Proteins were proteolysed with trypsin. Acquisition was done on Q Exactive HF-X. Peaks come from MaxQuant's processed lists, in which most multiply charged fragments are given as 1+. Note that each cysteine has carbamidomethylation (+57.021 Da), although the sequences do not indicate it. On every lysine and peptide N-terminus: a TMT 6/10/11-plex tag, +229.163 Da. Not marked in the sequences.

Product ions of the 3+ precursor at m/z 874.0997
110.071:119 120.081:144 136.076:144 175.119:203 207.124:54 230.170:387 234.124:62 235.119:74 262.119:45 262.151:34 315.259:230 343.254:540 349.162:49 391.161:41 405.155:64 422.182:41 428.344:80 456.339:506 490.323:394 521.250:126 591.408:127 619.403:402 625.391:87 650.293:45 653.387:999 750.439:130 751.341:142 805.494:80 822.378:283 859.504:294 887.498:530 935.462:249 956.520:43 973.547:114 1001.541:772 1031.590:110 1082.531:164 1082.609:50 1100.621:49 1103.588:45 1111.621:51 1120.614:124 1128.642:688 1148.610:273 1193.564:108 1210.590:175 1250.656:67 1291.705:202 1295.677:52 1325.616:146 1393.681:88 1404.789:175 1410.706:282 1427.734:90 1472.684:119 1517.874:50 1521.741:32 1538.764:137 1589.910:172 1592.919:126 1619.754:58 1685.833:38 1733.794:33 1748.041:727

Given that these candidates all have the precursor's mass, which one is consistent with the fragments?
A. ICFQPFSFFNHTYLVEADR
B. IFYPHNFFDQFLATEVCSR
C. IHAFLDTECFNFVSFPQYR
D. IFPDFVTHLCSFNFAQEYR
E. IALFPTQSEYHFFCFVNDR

IFYPHNFFDQFLATEVCSR, listed as B.

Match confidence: 99%
Marked peaks: 110.07 is imm(H); 120.08 is imm(F); 136.08 is imm(Y); 175.12 is y1; 207.12 is int. PH-CO; 230.17 is whole tag; 234.12 is int. NF-CO; 235.12 is int. PH; 262.12 is int. NF; 262.15 is y2; 315.26 is a1; 343.25 is b1; 349.16 is int. PHN; 391.16 is int. FDQ; 405.16 is y3-NH3; 422.18 is y3; 490.32 is b2; 521.25 is y4; 625.39 is a3; 650.29 is y5; 653.39 is b3; 750.44 is b4; 751.34 is y6; 822.38 is y7; 859.50 is a5; 887.50 is b5; 935.46 is y8; 973.55 is a6; 1001.54 is b6; 1082.53 is y9; 1120.61 is a7; 1148.61 is b7; 1193.56 is y10-NH3; 1210.59 is y10; 1295.68 is b8; 1325.62 is y11; 1393.68 is b9-NH3; 1410.71 is b9; 1472.68 is y12; 1521.74 is b10-NH3; 1538.76 is b10; 1619.75 is y13; 1685.83 is b11; 1733.79 is y14